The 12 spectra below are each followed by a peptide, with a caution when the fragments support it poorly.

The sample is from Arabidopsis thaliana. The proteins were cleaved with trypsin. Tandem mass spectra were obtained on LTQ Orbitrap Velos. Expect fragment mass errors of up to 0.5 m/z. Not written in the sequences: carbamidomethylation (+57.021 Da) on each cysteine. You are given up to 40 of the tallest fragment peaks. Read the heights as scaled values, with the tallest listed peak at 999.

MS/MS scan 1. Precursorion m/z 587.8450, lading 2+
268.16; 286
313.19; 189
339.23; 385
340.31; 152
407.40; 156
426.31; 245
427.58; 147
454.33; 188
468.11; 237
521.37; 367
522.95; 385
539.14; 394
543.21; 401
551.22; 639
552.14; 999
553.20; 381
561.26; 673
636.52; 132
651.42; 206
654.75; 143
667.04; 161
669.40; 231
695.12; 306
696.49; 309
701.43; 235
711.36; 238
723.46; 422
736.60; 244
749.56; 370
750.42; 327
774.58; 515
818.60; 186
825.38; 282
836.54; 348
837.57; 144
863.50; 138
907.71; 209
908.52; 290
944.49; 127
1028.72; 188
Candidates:
* [Delta:H(2)C(2)]-AGIALSDKFVK: 45%
Fragment annotation:
521.37  y4
636.52  y5 +D
723.46  y6 +S
836.54  y7 +L
454.33  y8++ +A
268.16  b3 +[Delta:H(2)C(2)]-AGI
339.23  b4 +A
1028.72  b10
837.57  y7 M+1

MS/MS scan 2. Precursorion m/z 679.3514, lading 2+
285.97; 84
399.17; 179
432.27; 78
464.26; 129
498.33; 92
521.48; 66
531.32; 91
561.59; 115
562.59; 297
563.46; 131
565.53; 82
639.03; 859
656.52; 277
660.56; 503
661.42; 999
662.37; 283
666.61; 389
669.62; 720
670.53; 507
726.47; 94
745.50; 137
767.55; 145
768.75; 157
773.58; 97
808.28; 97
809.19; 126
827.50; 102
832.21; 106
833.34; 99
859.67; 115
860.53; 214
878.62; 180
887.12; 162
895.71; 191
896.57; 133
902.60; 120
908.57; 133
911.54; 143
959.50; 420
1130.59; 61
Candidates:
* [Acetyl]-DQIVDLTVGNNK: 70%
Fragment annotation:
432.27  y4
531.32  y5 +V
745.50  y7 +LT
860.53  y8 +D
959.50  y9 +V
285.97  b2 +[Acetyl]-DQ
399.17  b3 +I
498.33  b4 +V
726.47  b6 +DL
827.50  b7 +T
908.57  b8-H2O

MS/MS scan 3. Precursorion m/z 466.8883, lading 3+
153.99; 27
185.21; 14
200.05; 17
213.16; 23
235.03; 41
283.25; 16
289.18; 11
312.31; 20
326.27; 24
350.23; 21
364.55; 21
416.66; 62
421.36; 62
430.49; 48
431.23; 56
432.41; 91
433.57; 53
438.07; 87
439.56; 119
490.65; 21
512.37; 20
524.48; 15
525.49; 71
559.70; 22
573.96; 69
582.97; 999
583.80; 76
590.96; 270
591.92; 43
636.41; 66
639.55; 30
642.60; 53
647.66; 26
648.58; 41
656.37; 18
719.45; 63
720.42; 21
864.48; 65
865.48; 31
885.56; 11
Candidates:
* SM[Oxidation]N[Deamidated]GKPMGGSFLR: 98%
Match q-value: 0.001
Fragment annotation:
636.41  y6
864.48  y8 +PM
525.49  y10++ +GK
582.97  y11++ +N[Deamidated]
438.07  y12+++ +M[Oxidation]
235.03  b2 +SM[Oxidation]
350.23  b3 +N[Deamidated]
439.56  b9++
865.48  y8 M+1

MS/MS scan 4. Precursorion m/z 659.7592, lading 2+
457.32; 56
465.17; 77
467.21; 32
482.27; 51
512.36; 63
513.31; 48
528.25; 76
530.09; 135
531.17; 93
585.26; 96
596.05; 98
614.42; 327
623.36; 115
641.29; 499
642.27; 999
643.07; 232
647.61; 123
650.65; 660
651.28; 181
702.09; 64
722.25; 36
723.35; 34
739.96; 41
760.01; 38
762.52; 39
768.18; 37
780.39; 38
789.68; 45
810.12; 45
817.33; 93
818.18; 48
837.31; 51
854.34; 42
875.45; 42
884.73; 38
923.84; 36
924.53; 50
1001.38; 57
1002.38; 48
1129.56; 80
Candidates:
* FSSCGGGGGSFGAGGG: 90%
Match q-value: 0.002
Fragment annotation:
465.17  y6
780.39  y11
837.31  y12 +G
482.27  b4
596.05  b6 +GG
854.34  b10
1001.38  b11 +F
1129.56  b13 +GA
650.65  precursor-H2O++

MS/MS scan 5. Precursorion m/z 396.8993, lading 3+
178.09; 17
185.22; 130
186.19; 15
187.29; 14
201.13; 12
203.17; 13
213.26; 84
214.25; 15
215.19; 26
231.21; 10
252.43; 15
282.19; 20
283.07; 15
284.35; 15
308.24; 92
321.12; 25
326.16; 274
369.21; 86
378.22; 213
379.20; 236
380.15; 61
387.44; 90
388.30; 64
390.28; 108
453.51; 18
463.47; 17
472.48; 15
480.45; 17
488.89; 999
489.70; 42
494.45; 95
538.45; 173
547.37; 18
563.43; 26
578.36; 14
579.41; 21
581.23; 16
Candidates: unassigned

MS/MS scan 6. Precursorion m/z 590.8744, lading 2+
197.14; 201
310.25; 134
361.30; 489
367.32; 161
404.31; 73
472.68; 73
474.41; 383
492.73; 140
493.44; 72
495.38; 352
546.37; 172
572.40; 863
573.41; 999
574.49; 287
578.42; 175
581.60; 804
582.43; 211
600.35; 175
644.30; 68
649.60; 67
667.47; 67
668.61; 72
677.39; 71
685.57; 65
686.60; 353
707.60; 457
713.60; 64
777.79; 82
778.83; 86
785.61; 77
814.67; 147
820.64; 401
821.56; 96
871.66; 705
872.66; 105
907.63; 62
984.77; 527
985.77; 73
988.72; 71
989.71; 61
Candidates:
* [Delta:H(2)C(2)]-VAIGQVLLSVR: 90%
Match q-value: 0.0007
Fragment annotation:
361.30  y3 +SVR
474.41  y4 +L
686.60  y6 +VL
814.67  y7 +Q
871.66  y8 +G
984.77  y9 +I
197.14  b2 +[Delta:H(2)C(2)]-VA
310.25  b3 +I
367.32  b4 +G
495.38  b5 +Q
707.60  b7 +VL
820.64  b8 +L
907.63  b9 +S
668.61  y6-H2O
988.72  b10-H2O
581.60  precursor-H2O++
821.56  b8 M+1
872.66  y8 M+1
985.77  y9 M+1

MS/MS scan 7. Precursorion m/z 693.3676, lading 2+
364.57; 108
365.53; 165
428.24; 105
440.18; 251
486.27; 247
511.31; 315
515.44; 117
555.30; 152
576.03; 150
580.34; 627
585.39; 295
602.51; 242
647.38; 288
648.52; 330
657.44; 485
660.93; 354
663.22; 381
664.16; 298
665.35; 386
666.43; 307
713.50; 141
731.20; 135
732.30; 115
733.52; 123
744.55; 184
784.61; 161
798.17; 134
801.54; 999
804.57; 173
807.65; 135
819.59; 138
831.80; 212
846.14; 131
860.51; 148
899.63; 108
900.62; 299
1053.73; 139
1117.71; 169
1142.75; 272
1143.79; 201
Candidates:
* [Acetyl]-VTGGEVGAASSLAPK: 85%
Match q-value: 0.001
Fragment annotation:
515.44  y5
602.51  y6 +S
744.55  y8 +AA
801.54  y9 +G
900.62  y10 +V
486.27  b5
585.39  b6 +V
713.50  b8 +GA
1142.75  b13
1053.73  b12-H2O
784.61  b9 or y9-NH3

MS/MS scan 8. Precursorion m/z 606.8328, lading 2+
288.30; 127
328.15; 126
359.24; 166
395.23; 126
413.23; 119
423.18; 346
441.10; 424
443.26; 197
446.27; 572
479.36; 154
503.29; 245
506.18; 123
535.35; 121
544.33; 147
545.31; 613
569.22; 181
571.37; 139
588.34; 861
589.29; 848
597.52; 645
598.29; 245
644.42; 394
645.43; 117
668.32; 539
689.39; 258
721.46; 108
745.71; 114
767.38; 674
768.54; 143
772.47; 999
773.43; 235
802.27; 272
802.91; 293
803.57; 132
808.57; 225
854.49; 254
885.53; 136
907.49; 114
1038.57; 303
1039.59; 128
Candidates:
* [Delta:H(2)C(2)]-QVLDDAVSALR: 90%
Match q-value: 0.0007
Fragment annotation:
288.30  y2 +LR
359.24  y3 +A
446.27  y4 +S
545.31  y5 +V
668.32  b6
767.38  b7 +V
854.49  b8 +S
1038.57  b10 +AL
907.49  b9-H2O
597.52  precursor-H2O++
768.54  b7 M+1
1039.59  b10 M+1

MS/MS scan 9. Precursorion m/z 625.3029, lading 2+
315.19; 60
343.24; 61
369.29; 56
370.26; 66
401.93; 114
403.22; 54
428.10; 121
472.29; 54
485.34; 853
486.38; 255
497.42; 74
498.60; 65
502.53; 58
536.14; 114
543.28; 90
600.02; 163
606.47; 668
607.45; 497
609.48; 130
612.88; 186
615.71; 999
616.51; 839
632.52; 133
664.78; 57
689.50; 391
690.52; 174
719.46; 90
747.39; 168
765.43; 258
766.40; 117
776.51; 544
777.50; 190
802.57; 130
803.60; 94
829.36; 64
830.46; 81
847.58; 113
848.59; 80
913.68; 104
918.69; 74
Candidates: none found

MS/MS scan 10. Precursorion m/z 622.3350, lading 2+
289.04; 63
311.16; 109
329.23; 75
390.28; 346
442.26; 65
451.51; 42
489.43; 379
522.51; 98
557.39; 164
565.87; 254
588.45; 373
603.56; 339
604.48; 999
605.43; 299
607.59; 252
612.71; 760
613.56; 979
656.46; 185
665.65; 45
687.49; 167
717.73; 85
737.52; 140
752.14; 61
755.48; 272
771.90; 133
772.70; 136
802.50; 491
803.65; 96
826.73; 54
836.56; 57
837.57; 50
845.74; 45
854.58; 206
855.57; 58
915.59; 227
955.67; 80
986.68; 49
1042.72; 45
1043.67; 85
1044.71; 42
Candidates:
* [Acetyl]-ASQLDVVVTNR: 85%
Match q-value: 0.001
Fragment annotation:
390.28  y3 +TNR
489.43  y4 +V
588.45  y5 +V
687.49  y6 +V
802.50  y7 +D
915.59  y8 +L
1043.67  y9 +Q
522.51  y9++
565.87  y10++ +S
329.23  b3 +[Acetyl]-ASQ
442.26  b4 +L
557.39  b5 +D
656.46  b6 +V
755.48  b7 +V
854.58  b8 +V
955.67  b9 +T
311.16  b3-H2O
737.52  b7-H2O
836.56  b8-H2O
613.56  precursor-H2O++
803.65  y7 M+1
855.57  b8 M+1
1044.71  y9 M+1

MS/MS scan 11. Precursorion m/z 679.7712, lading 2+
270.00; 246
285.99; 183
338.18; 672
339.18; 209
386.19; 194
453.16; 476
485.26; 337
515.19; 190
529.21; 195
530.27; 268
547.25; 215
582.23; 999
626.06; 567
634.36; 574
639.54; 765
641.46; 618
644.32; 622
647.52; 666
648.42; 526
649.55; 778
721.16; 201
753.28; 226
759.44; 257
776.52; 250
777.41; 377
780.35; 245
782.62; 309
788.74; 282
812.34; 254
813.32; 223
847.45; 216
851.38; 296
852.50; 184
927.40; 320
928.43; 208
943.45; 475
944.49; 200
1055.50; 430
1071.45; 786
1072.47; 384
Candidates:
* [Acetyl]-NM[Oxidation]QDMVEDYR: 80%
Fragment annotation:
338.18  y2 +YR
453.16  y3 +D
582.23  y4 +E
812.34  y6 +MV
927.40  y7 +D
1055.50  y8 +Q
547.25  b4
777.41  b6 +MV
285.99  b2-H2O
529.21  b4-H2O
530.27  b4-NH3
928.43  y7 M+1

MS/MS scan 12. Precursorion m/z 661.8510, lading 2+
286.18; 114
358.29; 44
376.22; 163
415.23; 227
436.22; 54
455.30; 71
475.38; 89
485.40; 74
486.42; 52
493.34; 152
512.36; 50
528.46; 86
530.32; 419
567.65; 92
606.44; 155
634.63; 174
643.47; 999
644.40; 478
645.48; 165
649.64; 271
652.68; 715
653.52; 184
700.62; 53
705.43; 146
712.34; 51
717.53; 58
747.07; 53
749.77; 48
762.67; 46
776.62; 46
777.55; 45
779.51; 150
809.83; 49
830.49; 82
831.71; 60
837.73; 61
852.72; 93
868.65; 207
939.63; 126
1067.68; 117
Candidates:
* [Acetyl]-VNQAYVIGTSTK: 80%
Fragment annotation:
436.22  y4
493.34  y5 +G
606.44  y6 +I
705.43  y7 +V
868.65  y8 +Y
939.63  y9 +A
1067.68  y10 +Q
455.30  b4
717.53  b6 +YV
830.49  b7 +I
475.38  y5-H2O
652.68  precursor-H2O++